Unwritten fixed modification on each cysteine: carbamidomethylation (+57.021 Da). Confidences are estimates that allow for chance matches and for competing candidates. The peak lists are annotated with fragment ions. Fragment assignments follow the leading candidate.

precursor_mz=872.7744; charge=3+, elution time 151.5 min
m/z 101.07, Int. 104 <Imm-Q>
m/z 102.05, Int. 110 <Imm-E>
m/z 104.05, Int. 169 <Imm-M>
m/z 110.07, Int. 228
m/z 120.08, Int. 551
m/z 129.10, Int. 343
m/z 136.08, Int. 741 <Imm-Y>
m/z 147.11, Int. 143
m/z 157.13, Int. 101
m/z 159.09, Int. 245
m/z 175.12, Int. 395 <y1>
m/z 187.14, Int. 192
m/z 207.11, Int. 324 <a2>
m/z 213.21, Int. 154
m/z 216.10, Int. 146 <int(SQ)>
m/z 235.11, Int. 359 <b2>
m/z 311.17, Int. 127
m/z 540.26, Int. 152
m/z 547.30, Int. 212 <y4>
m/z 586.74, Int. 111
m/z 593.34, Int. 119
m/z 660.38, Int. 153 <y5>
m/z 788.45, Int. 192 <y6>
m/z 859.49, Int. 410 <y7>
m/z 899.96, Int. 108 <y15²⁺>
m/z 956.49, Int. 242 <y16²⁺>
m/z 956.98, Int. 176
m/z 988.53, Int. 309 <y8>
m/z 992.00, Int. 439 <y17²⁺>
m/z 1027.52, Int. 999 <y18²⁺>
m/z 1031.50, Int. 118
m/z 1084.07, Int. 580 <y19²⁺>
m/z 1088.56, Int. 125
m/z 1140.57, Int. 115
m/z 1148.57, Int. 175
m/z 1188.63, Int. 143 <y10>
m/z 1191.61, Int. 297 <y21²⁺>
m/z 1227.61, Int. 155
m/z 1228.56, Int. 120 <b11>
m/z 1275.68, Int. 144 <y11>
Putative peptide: YASQLAAIQEMLSSLEAQLMQIR with a sodium ion in place of a proton (+21.982 Da); the site is not settled [90%]
From protein: Keratin, type I cytoskeletal 20 (Krt20, Q9D312)
Location: 328-350
Organism: Mus musculus
Precursor neutral mass: 2615.301 Da

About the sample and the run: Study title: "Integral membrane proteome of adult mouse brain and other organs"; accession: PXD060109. The analysed material came from Mus musculus. The digesting enzyme was trypsin.